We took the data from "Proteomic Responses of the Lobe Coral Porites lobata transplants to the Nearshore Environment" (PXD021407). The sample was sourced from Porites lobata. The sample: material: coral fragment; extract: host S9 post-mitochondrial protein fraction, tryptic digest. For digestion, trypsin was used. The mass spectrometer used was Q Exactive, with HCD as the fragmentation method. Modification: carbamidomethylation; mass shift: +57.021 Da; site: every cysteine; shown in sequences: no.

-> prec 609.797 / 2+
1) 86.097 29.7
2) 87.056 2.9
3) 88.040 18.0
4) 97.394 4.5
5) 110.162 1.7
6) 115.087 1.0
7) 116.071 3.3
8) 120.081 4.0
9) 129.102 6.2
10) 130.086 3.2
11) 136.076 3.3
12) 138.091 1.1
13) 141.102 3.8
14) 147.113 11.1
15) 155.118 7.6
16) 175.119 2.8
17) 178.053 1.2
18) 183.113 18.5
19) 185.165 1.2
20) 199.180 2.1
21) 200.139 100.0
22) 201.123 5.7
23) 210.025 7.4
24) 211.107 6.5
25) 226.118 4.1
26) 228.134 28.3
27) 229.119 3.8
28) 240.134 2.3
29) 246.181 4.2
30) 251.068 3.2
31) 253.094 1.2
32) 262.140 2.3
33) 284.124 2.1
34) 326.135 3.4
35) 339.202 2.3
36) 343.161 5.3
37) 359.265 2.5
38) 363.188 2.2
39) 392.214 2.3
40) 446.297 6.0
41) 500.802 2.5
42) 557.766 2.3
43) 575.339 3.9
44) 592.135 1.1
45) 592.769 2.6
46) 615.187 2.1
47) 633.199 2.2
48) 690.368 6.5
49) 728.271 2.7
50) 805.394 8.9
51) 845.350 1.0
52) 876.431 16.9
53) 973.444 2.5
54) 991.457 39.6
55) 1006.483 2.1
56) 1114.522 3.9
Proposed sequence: NLDADDESLVK
Confidence: secure, 99%
Modified residues: none
Molecular formula: C50H83N13O22
Calculated mass: 1217.5776 Da
Share of listed intensity explained: 79%
Backbone bonds with an ion: 9 of 10
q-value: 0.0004
Protein: Rho GDP dissociation inhibitor (PLOB_00012321, A0ABN8R0Z6)
Position in protein: 35-45
Neutral mass: 1217.579 Da
Order not fixed by the main ion series: N1-L2
Fragment annotation:
86.097 imm(L/I)
87.056 a1
88.040 imm(D)
129.102 y1-H2O
130.086 y1-NH3
147.113 y1
183.113 internal SL-H2O
200.139 a2
201.123 internal SL
211.107 b2-NH3
228.134 b2
229.119 internal LD
246.181 y2
326.135 b3-NH3
343.161 b3
359.265 y3
446.297 y4
575.339 y5
690.368 y6
805.394 y7
876.431 y8
973.444 y9-H2O
991.457 y9